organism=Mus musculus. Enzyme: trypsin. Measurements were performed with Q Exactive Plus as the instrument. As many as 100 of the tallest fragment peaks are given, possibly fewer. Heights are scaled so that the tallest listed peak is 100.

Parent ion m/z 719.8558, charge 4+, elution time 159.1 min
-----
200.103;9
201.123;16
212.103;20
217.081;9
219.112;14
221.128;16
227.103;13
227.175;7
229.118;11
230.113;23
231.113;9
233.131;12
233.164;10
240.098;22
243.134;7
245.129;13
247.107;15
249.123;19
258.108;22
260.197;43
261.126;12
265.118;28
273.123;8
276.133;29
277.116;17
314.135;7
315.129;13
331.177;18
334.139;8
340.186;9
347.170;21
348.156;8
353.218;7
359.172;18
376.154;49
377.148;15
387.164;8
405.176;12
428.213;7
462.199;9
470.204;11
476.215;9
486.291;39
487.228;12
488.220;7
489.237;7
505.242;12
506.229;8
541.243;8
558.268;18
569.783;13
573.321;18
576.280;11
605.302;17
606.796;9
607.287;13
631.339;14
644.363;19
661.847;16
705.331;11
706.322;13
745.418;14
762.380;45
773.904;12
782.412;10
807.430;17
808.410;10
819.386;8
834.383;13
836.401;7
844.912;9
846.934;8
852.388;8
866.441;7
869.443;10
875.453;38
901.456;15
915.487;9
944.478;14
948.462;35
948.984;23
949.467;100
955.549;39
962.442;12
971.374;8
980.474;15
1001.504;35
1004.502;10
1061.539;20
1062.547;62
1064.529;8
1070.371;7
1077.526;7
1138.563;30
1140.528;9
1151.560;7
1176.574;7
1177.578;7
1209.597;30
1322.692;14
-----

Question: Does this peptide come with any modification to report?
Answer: Yes, it carries deamidation on Q12.

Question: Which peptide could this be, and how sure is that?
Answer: AGTFQAFEQFGQ(+0.98)QLLAHGHYASPEIK
Match probability: 0.85
Competing matches: AGTFQAFEQFGQQ(+0.98)LLAHGHYASPEIK [0.15]
The doubt is over which residue is modified.

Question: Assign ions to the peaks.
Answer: 260.197 is y2; 486.291 is y4; 573.321 is y5; 644.363 is y6; 807.430 is y7; 944.478 is y8; 1001.504 is y9; 1138.563 is y10; 569.783 is y10++; 1209.597 is y11; 605.302 is y11++; 1322.692 is y12; 661.847 is y12++; 782.412 is y14++; 846.934 is y15++; 875.453 is y16++; 948.984 is y17++; 1077.526 is y19++; 230.113 is b3; 505.242 is b5; 576.280 is b6; 852.388 is b8; 773.904 is y14-NH3++; 866.441 is y16-H2O++; 1004.502 is y18-NH3++; 1177.578 is y21-H2O++; 212.103 is b3-H2O; 359.172 is b4-H2O; 487.228 is b5-H2O; 488.220 is b5-NH3; 558.268 is b6-H2O; 705.331 is b7-H2O; 706.322 is b7-NH3; 834.383 is b8-H2O; 962.442 is b9-H2O; 314.135 is internal SPE; 315.129 is internal GQ(+0.98)Q; 334.139 is internal FGQ(+0.98); 340.186 is internal PEI; 347.170 is internal FQA; 348.156 is internal AFE; 387.164 is internal FEQ-H2O; 405.176 is internal FEQ; 428.213 is internal GQ(+0.98)QL; 462.199 is internal EQFG; 476.215 is internal QAFE

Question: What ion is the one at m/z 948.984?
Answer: The peak at m/z 948.984 is y17++: the last 17 residues (FGQQLLAHGHYASPEIK), charge 2+.

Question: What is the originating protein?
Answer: Spectrin alpha chain, non-erythrocytic 1 (Sptan1, P16546), residues 1392 to 1417.